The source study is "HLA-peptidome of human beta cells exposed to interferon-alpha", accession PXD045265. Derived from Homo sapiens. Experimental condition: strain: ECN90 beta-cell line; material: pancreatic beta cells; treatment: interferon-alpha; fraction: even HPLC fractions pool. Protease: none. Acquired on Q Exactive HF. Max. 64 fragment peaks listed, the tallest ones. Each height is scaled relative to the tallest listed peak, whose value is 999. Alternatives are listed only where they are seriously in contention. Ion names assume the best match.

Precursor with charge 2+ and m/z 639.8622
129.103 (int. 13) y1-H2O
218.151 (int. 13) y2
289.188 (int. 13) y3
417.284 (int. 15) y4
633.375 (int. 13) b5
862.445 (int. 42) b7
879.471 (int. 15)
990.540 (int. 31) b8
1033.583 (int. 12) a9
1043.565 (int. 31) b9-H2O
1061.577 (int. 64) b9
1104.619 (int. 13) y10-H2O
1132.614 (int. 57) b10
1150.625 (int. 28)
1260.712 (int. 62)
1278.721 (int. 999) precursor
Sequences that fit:
1. RTYLVNDKAAK, probability 0.99
Molecular formula: C56H95N17O17
Precursor mass error: +0.5 ppm
Matched intensity: 93%
Backbone bonds with an ion: 5 of 10
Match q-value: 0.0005
Protein: Proton-coupled zinc antiporter SLC30A8 (SLC30A8, Q8IWU4)
Measured neutral mass: 1277.710 Da
Stretches of unproven order: R1-V5, N6-D7